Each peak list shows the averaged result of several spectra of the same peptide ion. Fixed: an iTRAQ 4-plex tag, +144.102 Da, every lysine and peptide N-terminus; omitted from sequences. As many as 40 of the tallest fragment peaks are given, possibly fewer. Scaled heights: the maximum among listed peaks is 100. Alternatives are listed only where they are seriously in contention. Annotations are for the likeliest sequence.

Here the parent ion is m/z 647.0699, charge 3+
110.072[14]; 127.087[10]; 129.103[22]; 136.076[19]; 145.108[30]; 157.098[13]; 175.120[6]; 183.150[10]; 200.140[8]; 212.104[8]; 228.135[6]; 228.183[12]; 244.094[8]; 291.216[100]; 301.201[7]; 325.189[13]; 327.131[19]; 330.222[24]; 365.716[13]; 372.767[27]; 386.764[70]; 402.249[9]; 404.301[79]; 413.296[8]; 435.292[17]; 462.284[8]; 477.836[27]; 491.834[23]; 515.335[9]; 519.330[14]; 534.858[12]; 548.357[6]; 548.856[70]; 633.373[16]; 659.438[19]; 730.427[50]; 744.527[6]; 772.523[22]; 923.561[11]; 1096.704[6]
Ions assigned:
291.22	y1
404.30	y2
519.33	y3
633.37	y4
730.43	y5
365.72	y5^2+
659.44	b3
330.22	b3^2+
772.52	b4
386.76	b4^2+
435.29	b5^2+
491.83	b6^2+
1096.70	b7
548.86	b7^2+
744.53	a4
200.14	IN-CO internal
212.10	PN internal
228.14	IN internal
325.19	PIN internal
327.13	PND internal
402.25	EK internal
515.34	EKL internal
145.11	tag ion
Likeliest peptide: IEKLPINIPNDLK, probability 99%
Formula: C81[13C]9H155N20[15N]3O23
Calculated mass: 1938.1879 Da
Explained intensity: 74%
Order not fixed by the main ion series: I1-K3

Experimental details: Species: Plasmodium falciparum. For these spectra the fragmentation method was HCD.